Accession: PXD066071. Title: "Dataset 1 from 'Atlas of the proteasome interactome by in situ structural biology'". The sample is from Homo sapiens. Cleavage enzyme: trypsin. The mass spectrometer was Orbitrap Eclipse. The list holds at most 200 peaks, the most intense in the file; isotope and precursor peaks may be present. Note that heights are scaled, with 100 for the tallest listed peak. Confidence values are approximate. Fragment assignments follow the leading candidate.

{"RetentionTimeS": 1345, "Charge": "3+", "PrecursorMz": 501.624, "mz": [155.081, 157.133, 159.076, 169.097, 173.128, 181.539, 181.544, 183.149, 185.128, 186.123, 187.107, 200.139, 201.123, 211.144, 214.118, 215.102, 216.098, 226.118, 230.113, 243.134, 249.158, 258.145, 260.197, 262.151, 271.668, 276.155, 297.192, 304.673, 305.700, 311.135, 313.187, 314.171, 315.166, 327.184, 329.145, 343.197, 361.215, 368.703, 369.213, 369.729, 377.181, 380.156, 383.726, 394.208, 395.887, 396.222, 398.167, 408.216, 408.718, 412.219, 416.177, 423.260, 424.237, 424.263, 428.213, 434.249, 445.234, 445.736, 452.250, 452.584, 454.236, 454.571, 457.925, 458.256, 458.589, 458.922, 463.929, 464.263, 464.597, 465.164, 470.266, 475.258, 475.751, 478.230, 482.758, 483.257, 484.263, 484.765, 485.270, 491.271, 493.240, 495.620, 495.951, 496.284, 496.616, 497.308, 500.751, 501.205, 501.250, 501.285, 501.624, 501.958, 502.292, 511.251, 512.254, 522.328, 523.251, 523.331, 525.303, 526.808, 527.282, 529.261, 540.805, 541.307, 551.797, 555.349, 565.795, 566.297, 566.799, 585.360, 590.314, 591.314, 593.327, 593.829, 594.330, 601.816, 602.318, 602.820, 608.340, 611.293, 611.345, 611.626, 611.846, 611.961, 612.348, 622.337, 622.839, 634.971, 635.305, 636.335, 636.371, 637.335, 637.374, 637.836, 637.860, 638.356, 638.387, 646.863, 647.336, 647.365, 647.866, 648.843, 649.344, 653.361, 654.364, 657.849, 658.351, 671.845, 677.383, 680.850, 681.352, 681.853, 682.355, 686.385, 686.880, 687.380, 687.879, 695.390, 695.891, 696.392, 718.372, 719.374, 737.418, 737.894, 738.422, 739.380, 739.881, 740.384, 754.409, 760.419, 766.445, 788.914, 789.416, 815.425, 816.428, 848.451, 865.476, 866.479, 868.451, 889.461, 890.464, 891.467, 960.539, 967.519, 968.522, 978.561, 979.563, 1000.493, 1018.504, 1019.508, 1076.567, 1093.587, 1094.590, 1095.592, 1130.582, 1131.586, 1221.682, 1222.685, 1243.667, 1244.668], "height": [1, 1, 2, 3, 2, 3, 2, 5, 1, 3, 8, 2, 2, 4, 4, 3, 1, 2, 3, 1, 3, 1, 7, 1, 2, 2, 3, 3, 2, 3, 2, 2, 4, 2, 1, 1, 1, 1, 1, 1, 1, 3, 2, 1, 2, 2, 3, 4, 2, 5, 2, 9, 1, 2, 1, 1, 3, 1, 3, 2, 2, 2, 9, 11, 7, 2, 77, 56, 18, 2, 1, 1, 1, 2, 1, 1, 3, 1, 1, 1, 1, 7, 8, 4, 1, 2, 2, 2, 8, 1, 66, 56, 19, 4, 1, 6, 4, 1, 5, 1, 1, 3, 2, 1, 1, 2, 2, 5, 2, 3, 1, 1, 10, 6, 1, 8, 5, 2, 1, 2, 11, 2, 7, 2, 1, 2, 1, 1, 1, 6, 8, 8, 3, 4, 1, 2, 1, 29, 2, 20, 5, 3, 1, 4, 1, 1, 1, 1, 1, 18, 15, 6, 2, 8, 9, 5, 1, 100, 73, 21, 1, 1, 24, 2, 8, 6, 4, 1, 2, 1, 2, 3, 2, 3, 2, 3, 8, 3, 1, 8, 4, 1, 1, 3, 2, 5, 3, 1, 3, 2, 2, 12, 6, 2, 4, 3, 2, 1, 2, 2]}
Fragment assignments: PA internal = 169.097, a2 = 183.149, NV-CO internal = 186.123, AK internal = 200.139, b2 = 211.144, NV internal = 214.118, TN internal = 216.098, QT internal = 230.113, y2 = 260.197, PAK internal = 297.192, AKD internal = 315.166, IQT internal = 343.197, y6++ = 369.213, NVY internal = 377.181, b7++ = 383.726, PAKD internal = 412.219, y3 = 423.260, y7-H2O++ = 424.237, y3 isotope = 424.263, b8++ = 434.249, y12+++ = 463.929, y12+++ isotope = 464.263, y12+++ 2nd isotope = 464.597, TNVY internal = 478.230, b9-NH3++ = 482.758, b9-NH3++ isotope = 483.257, KDIQ internal = 485.270, b9++ = 491.271, parent-H2O+++ = 495.620, parent-NH3+++ = 495.951, parent-NH3+++ isotope = 496.284, parent-NH3+++ 2nd isotope = 496.616, a5 = 497.308, parent+++ = 501.624, parent+++ isotope = 501.958, parent+++ 2nd isotope = 502.292, y4 = 522.328, y4 isotope = 523.331, b5 = 525.303, b10++ = 540.805, b10++ isotope = 541.307, y10++ = 611.345, y10++ isotope = 611.846, y10++ 2nd isotope = 612.348, b11++ = 622.337, b11++ isotope = 622.839, y5 = 636.371, y5 isotope = 637.374, y11-H2O++ = 637.860, y11-NH3++ = 638.356, b6 = 638.387, y11++ = 646.863, y11++ isotope = 647.365, y11++ 2nd isotope = 647.866, PAKDIQ internal = 653.361, PAKDIQ internal isotope = 654.364, y12-H2O++ = 686.385, y12-NH3++ = 686.880, y12-NH3++ isotope = 687.380, y12-NH3++ 2nd isotope = 687.879, y12++ = 695.390, y12++ isotope = 695.891, y12++ 2nd isotope = 696.392, y6 = 737.418, y6 isotope = 738.422, b7 = 766.445, y7-NH3 = 848.451, y7 = 865.476, y7 isotope = 866.479, y8 = 978.561, y8 isotope = 979.563, y9-NH3 = 1076.567, y9 = 1093.587, y9 isotope = 1094.590, y9 2nd isotope = 1095.592, y10 = 1221.682, y10 isotope = 1222.685, b11 = 1243.667, b11 isotope = 1244.668
Possible identities:
  LPAKDIQTNVYIK (high, 99%)
Modified residues: none
Chemical formula: C69H115N17O20
Theoretical neutral mass: 1501.8504 Da
Bonds covered: 11 of 12
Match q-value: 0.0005
From protein: 26S proteasome non-ATPase regulatory subunit 8 (PSMD8, P48556)
Precursor neutral mass: 1501.850 Da
Likely co-fragmented peptide: KIAELMPGASGAEVK [z=3] - b5 = 555.349, y6 = 590.314, y8 = 718.372, y9 = 815.425